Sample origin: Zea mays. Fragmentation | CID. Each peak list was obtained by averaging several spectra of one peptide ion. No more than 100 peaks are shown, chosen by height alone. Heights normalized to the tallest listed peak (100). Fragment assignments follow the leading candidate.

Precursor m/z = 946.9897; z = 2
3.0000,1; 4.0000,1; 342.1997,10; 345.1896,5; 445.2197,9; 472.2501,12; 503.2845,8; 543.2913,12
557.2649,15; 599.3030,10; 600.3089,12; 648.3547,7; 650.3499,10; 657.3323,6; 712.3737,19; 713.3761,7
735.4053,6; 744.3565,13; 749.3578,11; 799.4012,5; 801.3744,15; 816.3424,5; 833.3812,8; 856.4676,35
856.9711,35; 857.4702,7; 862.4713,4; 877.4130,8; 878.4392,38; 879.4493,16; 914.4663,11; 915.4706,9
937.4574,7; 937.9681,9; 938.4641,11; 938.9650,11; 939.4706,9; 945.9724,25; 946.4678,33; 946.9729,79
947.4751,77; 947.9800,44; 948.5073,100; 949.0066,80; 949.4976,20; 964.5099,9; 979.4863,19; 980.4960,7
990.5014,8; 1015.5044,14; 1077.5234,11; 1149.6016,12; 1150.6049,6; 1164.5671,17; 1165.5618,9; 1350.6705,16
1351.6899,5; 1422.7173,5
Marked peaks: b5 472.2501 | y4 503.2845 | b6 543.2913 | b7 600.3089 | y5 650.3499 | b8 657.3323 | b9 744.3565 | b10 801.3744 | y7 878.4392 | y7 isotope 879.4493 | b11 914.4663 | b11 isotope 915.4706 | precursor-18(2+) 937.9681 | precursor-17(2+) 938.4641 | precursor-17(2+) isotope 938.9650 | precursor-17(2+) 2nd isotope 939.4706 | precursor(2+) 946.9729 | precursor(2+) isotope 947.4751 | precursor(2+) 2nd isotope 947.9800 | y8 979.4863 | y8 isotope 980.4960 | b12 1015.5044 | y10 1149.6016 | y10 isotope 1150.6049 | y13 1350.6705 | y13 isotope 1351.6899
Proposed sequence: ALGMVAGGSGITPMFQVTR - 99%
Share of listed intensity explained: 47%
Backbone bonds with an ion: 10 of 18
Order not shown by the fragments: A1-V5, P13-M14, Q16-R19